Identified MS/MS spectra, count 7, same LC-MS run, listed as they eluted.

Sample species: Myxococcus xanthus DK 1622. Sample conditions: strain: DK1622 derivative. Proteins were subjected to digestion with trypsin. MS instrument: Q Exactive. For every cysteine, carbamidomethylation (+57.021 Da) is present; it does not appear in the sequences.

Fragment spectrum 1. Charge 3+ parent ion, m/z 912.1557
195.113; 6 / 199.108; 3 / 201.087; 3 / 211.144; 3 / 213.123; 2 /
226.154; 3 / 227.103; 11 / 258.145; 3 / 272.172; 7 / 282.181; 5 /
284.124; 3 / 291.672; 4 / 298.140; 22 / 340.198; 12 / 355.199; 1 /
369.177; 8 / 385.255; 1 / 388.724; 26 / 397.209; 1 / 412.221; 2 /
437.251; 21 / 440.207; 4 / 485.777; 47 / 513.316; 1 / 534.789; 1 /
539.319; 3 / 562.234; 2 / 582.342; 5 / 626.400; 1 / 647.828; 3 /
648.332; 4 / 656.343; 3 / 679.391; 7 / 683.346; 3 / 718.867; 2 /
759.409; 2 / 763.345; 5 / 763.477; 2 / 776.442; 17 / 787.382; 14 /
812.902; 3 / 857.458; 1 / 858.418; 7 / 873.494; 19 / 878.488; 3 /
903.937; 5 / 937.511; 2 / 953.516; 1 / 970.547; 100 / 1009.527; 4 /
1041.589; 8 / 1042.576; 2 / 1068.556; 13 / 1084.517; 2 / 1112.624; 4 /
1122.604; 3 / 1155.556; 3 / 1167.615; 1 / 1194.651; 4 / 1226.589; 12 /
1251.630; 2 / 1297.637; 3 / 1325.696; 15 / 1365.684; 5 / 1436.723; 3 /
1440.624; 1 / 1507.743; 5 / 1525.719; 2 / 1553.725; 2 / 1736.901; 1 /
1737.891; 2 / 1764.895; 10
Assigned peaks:
m/z 272.17: y2 +PR
m/z 582.34: y6
m/z 291.67: y6^2
m/z 679.39: y7 +P
m/z 340.20: y7^2
m/z 776.44: y8 +P
m/z 388.72: y8^2
m/z 873.49: y9 +P
m/z 437.25: y9^2
m/z 970.55: y10 +P
m/z 485.78: y10^2
m/z 1041.59: y11 +A
m/z 1112.62: y12 +A
m/z 258.15: b3 +SAV
m/z 355.20: b4 +P
m/z 539.32: b6 +IA
m/z 1194.65: b12
m/z 1325.70: b13 +M
m/z 1764.90: b18
m/z 759.41: y8-NH3
m/z 953.52: y10-NH3
m/z 1068.56: b22-NH3^2
m/z 1736.90: a18
m/z 195.11: int. PP
m/z 199.11: int. PE-CO
m/z 211.14: int. PI
m/z 226.15: int. PK
m/z 227.10: int. PE
m/z 282.18: int. PIA
m/z 298.14: int. PEA
m/z 369.18: int. PEAA
m/z 562.23: int. PDFAM
m/z 656.34: int. PKPDFA
m/z 1737.89: a18 M+1
Call: SAVPIAPKPDFAMPEAAAPPPPPAAAPR
Probability: 0.90
Probably co-isolated: EAVCNELMDHLQIPR (2+), giving b2 201.09, y3 385.26, y4 513.32, y5 626.40, y7 878.49, y8 1009.53, y9 1122.60, b12 1440.62, y12 1525.72

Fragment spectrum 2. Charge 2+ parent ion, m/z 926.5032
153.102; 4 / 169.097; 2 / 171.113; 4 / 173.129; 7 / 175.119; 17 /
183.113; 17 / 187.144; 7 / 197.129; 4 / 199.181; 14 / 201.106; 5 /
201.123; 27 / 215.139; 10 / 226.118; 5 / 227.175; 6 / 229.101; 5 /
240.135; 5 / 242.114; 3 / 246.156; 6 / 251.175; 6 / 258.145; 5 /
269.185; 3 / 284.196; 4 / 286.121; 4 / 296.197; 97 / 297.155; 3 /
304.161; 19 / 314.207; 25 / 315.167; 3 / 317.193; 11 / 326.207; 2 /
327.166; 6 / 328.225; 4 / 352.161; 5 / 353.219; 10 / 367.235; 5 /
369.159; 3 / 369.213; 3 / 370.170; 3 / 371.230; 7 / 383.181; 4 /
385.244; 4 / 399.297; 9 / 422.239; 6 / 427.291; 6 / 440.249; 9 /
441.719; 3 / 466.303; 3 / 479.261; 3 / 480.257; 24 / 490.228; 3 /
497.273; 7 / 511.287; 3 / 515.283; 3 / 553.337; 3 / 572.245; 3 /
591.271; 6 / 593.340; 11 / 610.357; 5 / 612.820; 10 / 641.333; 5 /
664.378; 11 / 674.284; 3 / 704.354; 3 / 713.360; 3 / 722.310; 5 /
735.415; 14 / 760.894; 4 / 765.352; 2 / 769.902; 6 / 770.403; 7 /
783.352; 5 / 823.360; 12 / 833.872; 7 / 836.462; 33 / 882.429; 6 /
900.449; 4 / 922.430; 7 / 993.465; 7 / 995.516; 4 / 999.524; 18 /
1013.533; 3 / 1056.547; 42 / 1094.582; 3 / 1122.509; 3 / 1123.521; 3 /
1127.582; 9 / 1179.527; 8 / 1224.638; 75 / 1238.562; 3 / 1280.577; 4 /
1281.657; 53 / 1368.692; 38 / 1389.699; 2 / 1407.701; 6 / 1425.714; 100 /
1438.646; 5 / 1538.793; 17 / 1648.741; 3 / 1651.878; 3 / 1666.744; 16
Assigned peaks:
m/z 175.12: y1 +R
m/z 246.16: y2 +A
m/z 317.19: y3 +A
m/z 480.26: y4 +Y
m/z 593.34: y5 +I
m/z 664.38: y6 +A
m/z 735.42: y7 +A
m/z 836.46: y8 +T
m/z 999.52: y9 +Y
m/z 1056.55: y10 +G
m/z 1127.58: y11 +A
m/z 1224.64: y12 +P
m/z 612.82: y12^2
m/z 1281.66: y13 +G
m/z 641.33: y13^2
m/z 1368.69: y14 +S
m/z 1425.71: y15 +G
m/z 713.36: y15^2
m/z 1538.79: y16 +I
m/z 769.90: y16^2
m/z 1651.88: y17 +I
m/z 201.12: b2 +VT
m/z 314.21: b3 +I
m/z 427.29: b4 +I
m/z 1407.70: y15-H2O
m/z 704.35: y15-H2O^2
m/z 760.89: y16-H2O^2
m/z 183.11: b2-H2O
m/z 296.20: b3-H2O
m/z 466.30: b5-H2O
m/z 553.34: b6-H2O
m/z 610.36: b7-H2O
m/z 173.13: a2
m/z 399.30: a4
m/z 169.10: int. PA
m/z 171.11: int. IG
m/z 187.14: int. TI-CO
m/z 197.13: int. TI-H2O
m/z 199.18: int. II-CO
m/z 215.14: int. TI
m/z 226.12: int. GPA
m/z 227.18: int. II
m/z 240.14: int. IGS-H2O
m/z 242.11: int. SGP
m/z 258.15: int. IGS
m/z 284.20: int. IIG
m/z 315.17: int. IGSG
m/z 328.23: int. TII
m/z 371.23: int. IIGS
m/z 385.24: int. TIIG
m/z 770.40: y16^2 M+1
Call: VTIIGSGPAGYTAAIYAAR
Probability: 0.99
Probably co-isolated: QQIEGGTSVLVPMGTTGEAVTMTADER (3+), giving y2 304.16, y4 490.23, y5 591.27, y6 722.31, y7 823.36, y8 922.43, y9 993.47, b10 1013.53, y10 1122.51, y11 1179.53, y12 1280.58, y14 1438.65, y16 1666.74

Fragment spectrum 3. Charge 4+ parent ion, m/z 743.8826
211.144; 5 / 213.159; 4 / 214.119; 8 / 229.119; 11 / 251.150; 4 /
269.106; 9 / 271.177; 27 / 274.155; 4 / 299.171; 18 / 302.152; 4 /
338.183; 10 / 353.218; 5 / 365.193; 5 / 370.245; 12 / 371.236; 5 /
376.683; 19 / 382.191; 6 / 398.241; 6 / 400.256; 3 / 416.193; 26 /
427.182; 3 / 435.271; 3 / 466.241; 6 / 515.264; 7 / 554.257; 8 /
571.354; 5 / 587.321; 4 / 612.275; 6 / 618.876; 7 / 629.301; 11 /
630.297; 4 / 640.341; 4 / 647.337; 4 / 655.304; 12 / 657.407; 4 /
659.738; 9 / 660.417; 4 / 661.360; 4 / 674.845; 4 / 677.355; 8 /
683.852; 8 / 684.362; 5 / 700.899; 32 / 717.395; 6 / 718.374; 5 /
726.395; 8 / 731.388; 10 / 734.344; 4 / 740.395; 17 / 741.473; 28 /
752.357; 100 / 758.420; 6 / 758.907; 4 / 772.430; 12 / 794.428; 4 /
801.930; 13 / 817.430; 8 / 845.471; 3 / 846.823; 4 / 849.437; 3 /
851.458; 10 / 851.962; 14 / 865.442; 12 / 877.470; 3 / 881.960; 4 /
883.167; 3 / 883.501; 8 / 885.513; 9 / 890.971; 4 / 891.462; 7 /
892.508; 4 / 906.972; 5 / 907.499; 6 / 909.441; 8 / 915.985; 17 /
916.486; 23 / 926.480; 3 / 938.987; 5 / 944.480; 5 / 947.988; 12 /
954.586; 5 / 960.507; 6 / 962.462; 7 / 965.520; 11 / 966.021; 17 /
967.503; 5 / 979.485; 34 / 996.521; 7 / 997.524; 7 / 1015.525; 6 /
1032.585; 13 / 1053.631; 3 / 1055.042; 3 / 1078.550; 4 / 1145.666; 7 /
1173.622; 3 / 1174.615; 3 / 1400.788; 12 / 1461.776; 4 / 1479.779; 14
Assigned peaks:
m/z 338.18: y2 +YR
m/z 554.26: y4 +SE
m/z 655.30: y5 +T
m/z 752.36: y6 +P
m/z 376.68: y6^2
m/z 865.44: y7 +L
m/z 979.49: y8 +N
m/z 1078.55: y9 +V
m/z 365.19: b4
m/z 466.24: b5 +T
m/z 909.44: b10
m/z 640.34: b13^2 +KLE
m/z 683.85: b14^2 +S
m/z 1479.78: b15 +I
m/z 740.40: b15^2
m/z 817.43: b17^2 +PG
m/z 890.97: b18^2 +F
m/z 947.99: b19^2 +N
m/z 997.52: b20^2 +V
m/z 734.34: y6-H2O
m/z 962.46: y8-NH3
m/z 674.85: b14-H2O^2
m/z 1461.78: b15-H2O
m/z 731.39: b15-H2O^2
m/z 881.96: b18-H2O^2
m/z 938.99: b19-H2O^2
m/z 302.15: int. PGF
m/z 416.19: int. PGFN
m/z 515.26: int. PGFNV
m/z 629.30: int. PGFNVN
Call: GLGHTGGTLDKLESIPGFNVNLPTSEYR
Probability: 0.99

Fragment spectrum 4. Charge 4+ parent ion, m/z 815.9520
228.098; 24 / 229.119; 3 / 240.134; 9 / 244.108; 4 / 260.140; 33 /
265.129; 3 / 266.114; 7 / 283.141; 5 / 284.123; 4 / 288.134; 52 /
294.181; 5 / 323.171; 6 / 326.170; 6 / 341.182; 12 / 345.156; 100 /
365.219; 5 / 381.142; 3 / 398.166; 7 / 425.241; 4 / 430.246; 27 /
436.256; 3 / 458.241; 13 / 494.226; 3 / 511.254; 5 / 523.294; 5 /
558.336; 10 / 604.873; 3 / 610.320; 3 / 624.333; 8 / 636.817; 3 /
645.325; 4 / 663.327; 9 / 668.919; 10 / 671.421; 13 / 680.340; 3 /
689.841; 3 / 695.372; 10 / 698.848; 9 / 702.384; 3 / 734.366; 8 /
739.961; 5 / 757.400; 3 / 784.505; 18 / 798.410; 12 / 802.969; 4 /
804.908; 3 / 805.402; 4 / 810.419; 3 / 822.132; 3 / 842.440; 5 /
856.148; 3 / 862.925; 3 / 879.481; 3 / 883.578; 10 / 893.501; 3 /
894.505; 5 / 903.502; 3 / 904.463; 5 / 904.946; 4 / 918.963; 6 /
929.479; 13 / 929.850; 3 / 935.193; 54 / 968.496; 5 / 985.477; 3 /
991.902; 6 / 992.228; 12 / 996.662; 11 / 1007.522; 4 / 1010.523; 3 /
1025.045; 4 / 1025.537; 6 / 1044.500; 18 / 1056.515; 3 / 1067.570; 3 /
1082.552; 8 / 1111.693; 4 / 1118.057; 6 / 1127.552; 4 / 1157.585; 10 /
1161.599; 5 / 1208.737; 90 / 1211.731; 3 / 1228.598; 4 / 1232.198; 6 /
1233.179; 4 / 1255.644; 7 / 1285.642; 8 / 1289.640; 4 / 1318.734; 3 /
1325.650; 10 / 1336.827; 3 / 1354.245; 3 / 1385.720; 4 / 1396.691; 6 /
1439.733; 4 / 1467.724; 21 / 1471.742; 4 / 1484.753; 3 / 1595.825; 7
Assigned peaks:
m/z 558.34: y5
m/z 671.42: y6 +I
m/z 784.51: y7 +I
m/z 883.58: y8 +V
m/z 996.66: y9 +L
m/z 1111.69: y10 +D
m/z 1208.74: y11 +P
m/z 604.87: y11^2
m/z 1336.83: y12 +K
m/z 668.92: y12^2
m/z 739.96: y14^2 +AA
m/z 1232.20: y22^2
m/z 935.19: y26^3
m/z 991.90: y28^3 +GI
m/z 288.13: b2 +TW
m/z 345.16: b3 +G
m/z 458.24: b4 +I
m/z 798.41: b8
m/z 918.96: b17-NH3^2
m/z 260.14: a2
m/z 430.25: a4
m/z 229.12: int. LD
m/z 240.13: int. PAA
m/z 244.11: int. WG
m/z 326.17: int. PDL
m/z 341.18: int. KPD
m/z 425.24: int. PDLV
m/z 992.23: y28^3 M+1
Call: TWGIPAATPYRPENLDAAKPDLVIIGNVIR
Probability: 0.90

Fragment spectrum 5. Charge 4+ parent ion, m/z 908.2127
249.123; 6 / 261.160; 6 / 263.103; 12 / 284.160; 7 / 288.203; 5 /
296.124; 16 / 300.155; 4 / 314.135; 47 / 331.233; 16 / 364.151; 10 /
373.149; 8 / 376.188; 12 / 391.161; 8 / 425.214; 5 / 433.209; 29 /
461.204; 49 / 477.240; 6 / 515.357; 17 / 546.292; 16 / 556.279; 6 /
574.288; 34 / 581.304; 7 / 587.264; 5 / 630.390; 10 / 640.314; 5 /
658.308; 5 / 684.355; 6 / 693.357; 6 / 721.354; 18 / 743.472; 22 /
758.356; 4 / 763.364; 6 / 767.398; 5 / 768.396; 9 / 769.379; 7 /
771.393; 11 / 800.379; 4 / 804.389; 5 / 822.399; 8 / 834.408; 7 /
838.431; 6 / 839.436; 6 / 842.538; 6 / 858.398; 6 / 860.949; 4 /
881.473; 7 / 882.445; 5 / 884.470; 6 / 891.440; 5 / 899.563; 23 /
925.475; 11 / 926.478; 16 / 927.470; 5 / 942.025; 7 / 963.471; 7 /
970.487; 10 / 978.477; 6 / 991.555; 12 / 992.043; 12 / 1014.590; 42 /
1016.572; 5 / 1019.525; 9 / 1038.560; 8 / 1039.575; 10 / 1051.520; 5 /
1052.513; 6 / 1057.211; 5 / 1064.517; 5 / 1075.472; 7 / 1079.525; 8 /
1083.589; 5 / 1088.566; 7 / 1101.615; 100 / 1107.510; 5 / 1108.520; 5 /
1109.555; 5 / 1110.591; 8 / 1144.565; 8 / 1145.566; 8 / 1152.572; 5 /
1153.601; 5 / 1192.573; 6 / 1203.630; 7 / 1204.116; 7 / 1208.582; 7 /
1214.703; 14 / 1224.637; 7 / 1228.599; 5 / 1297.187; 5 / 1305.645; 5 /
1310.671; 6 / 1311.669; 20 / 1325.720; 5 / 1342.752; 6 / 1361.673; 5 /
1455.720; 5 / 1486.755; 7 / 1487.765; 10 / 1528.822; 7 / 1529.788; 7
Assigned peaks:
m/z 331.23: y3 +IAK
m/z 515.36: y5 +AI
m/z 630.39: y6 +D
m/z 743.47: y7 +L
m/z 842.54: y8 +V
m/z 899.56: y9 +G
m/z 1014.59: y10 +D
m/z 1101.62: y11 +S
m/z 1214.70: y12 +I
m/z 1342.75: y13 +Q
m/z 1528.82: y15 +AD
m/z 991.56: y19^2
m/z 1088.57: y21^2 +GH
m/z 1203.63: y23^2 +TE
m/z 970.49: y28^3
m/z 1019.53: y29^3 +F
m/z 1057.21: y30^3 +L
m/z 1144.57: y32^3 +DF
m/z 314.14: b3 +PTD
m/z 461.20: b4 +F
m/z 574.29: b5 +L
m/z 721.35: b6 +F
m/z 822.40: b7 +T
m/z 1051.52: b19^2
m/z 763.36: b21^3 +AD
m/z 1208.58: b22^2 +Q
m/z 1083.59: y11-H2O
m/z 1325.72: y13-NH3
m/z 296.12: b3-H2O
m/z 556.28: b5-H2O
m/z 804.39: b7-H2O
m/z 891.44: b8-H2O
m/z 1107.51: b10-H2O
m/z 433.21: a4
m/z 546.29: a5
m/z 693.36: a6
m/z 249.12: int. FT
m/z 261.16: int. FL
m/z 263.10: int. DF
m/z 300.16: int. IAD
m/z 364.15: int. TDF
m/z 376.19: int. DFL
m/z 1108.52: b10-H2O M+1
Call: PTDFLFTSESVTEGHPDKIADQISDGVLDAIIAK
Probability: 0.99
Probably co-isolated: EFNISNALSASVGVSYR (2+), giving b3 391.16, y3 425.21, y5 581.30, y9 925.48, y10 1038.56, y13 1310.67

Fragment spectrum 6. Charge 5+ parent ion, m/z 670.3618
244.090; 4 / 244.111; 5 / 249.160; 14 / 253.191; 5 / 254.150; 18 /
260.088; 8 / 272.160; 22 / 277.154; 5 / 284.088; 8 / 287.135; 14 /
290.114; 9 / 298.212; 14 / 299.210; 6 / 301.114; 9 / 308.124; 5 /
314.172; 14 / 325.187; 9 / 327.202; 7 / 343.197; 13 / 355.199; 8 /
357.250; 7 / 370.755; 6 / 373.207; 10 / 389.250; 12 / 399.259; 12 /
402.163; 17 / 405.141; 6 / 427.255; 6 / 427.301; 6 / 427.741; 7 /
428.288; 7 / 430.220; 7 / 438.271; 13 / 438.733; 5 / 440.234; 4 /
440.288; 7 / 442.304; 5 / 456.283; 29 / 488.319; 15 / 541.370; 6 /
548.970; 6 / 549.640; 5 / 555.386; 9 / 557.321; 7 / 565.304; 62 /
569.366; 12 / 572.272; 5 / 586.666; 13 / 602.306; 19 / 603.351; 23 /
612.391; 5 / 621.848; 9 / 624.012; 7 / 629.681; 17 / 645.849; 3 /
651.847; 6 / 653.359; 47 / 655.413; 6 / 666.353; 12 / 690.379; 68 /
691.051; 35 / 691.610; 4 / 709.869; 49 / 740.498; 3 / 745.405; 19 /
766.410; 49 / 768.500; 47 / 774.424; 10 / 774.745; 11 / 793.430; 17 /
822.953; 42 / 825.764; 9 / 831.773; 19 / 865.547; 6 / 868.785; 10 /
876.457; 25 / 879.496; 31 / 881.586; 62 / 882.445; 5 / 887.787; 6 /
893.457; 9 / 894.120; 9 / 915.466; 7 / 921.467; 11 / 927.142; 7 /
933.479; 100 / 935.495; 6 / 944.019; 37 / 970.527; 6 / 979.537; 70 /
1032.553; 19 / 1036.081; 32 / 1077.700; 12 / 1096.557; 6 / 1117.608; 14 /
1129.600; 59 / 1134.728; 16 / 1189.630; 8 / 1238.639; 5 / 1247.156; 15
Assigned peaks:
m/z 427.74: y7^2
m/z 602.31: y10^2 +GYE
m/z 666.35: y11^2 +K
m/z 709.87: y12^2 +S
m/z 766.41: y13^2 +L
m/z 822.95: y14^2 +L
m/z 548.97: y14^3
m/z 879.50: y15^2 +L
m/z 586.67: y15^3
m/z 944.02: y16^2 +E
m/z 629.68: y16^3
m/z 979.54: y17^2 +A
m/z 653.36: y17^3
m/z 1036.08: y18^2 +L
m/z 691.05: y18^3
m/z 1117.61: y19^2 +Y
m/z 745.41: y19^3
m/z 774.42: y20^3 +S
m/z 1189.63: y21^2 +G
m/z 793.43: y21^3
m/z 1247.16: y22^2 +D
m/z 831.77: y22^3
m/z 893.46: y24^3 +GQ
m/z 927.14: y25^3 +T
m/z 298.21: b3 +ALI
m/z 399.26: b4 +T
m/z 456.28: b5 +G
m/z 569.37: b6 +I
m/z 970.53: b10
m/z 935.50: y16-NH3^2
m/z 438.27: b5-H2O
m/z 1096.56: b12-H2O
m/z 1238.64: b24-H2O^2
m/z 428.29: a5
m/z 541.37: a6
m/z 249.16: int. YL-CO
m/z 254.15: int. ITG-H2O
m/z 260.09: int. DGS
m/z 272.16: int. ITG
m/z 277.15: int. YL
m/z 287.14: int. TGQ
m/z 290.11: int. GSY-H2O
m/z 301.11: int. GQD
m/z 308.12: int. GSY
m/z 314.17: int. LAE
m/z 373.21: int. TGIT
m/z 402.16: int. TGQD
m/z 427.26: int. LAEL
Call: ALITGITGQDGSYLAELLLSKGYEVHGMVRR
Probability: 0.99
Probably co-isolated: SKLLLGGVLPVGWSDVTLR (3+), giving y3 389.25, b4 442.30, y4 488.32, b5 555.39, y6 690.38, b8 768.50, y7 876.46, b9 881.59, y8 933.48, b11 1077.70, y10 1129.60, b12 1134.73

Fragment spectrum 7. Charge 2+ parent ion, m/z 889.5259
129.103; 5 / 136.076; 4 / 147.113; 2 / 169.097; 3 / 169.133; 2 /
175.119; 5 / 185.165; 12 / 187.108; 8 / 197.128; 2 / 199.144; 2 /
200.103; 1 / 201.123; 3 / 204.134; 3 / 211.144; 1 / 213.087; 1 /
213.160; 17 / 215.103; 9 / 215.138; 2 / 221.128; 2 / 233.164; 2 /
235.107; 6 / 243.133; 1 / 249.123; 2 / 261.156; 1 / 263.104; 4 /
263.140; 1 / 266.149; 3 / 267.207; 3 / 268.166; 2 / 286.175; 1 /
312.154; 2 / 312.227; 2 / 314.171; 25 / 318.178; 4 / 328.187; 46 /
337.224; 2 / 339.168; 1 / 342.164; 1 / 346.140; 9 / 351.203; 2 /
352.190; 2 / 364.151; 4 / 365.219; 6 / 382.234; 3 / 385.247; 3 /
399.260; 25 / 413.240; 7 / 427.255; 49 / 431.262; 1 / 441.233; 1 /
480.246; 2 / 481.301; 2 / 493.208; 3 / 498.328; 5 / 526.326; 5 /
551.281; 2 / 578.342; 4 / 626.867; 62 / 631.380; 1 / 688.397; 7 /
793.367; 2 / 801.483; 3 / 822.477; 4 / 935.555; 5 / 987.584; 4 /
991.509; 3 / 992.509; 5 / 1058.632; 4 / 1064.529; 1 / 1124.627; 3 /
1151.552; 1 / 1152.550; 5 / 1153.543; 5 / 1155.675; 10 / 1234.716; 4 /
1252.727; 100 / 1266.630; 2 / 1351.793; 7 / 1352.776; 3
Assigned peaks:
m/z 147.11: y1 +K
m/z 204.13: y2 +G
m/z 261.16: y3 +G
m/z 318.18: y4 +G
m/z 431.26: y5 +L
m/z 631.38: y7 +SL
m/z 688.40: y8 +G
m/z 801.48: y9 +L
m/z 987.58: y11 +VS
m/z 1155.68: y13 +PA
m/z 578.34: y13^2
m/z 1252.73: y14 +P
m/z 626.87: y14^2
m/z 1351.79: y15 +V
m/z 213.16: b2 +LV
m/z 328.19: b3 +D
m/z 427.26: b4 +V
m/z 526.33: b5 +V
m/z 1234.72: b13
m/z 129.10: y1-H2O
m/z 187.11: y2-NH3
m/z 185.17: a2
m/z 399.26: a4
m/z 498.33: a5
m/z 169.10: int. PA
m/z 169.13: int. VP-CO
m/z 197.13: int. VP
m/z 199.14: int. VV
m/z 201.12: int. SL
m/z 215.10: int. VD
m/z 266.15: int. PPA
m/z 268.17: int. PAV
m/z 314.17: int. VDV
m/z 365.22: int. VPPA
m/z 413.24: int. VDVV
Call: LVDVVPPAVSLGSLLGGGK
Probability: 0.99